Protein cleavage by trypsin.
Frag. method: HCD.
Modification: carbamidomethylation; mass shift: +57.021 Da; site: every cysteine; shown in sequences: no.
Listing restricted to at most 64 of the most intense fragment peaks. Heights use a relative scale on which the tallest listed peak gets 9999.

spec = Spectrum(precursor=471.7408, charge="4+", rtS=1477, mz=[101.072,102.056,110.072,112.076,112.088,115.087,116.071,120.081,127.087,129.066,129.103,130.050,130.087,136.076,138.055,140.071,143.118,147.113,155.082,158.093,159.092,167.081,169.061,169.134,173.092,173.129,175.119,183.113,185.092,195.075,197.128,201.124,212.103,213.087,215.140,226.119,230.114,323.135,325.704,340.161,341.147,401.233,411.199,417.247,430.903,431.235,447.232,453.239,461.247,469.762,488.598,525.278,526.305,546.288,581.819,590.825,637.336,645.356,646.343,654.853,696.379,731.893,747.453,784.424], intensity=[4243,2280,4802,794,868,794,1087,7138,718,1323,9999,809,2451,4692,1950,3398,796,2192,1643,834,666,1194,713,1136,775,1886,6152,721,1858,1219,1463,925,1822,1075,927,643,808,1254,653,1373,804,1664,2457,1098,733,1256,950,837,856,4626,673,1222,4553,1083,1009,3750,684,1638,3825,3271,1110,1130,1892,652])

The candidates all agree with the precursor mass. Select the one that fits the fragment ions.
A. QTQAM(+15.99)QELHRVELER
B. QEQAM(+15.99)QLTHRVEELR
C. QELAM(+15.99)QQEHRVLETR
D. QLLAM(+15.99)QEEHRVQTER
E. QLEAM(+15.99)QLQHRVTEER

It's A: QTQAM(+15.99)QELHRVELER. Ion matches (b and y): 10 for A, 6 for B, 1 for C, 1 for D and 1 for E.

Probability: 0.99
Explained peaks: 175.119 = y1, 417.247 = y3, 546.288 = y4, 645.356 = y5, 401.233 = y6++, 469.762 = y7++, 526.305 = y8++, 590.825 = y9++, 654.853 = y10++, 230.114 = b2, 158.093 = y1-NH3, 461.247 = y7-NH3++, 581.819 = y9-H2O++, 646.343 = y10-NH3++, 212.103 = b2-H2O, 213.087 = b2-NH3, 340.161 = b3-H2O, 341.147 = b3-NH3, 411.199 = b4-H2O, 101.072 = a1, 102.056 = imm. E, 110.072 = imm. H, 112.088 = imm. R-NH3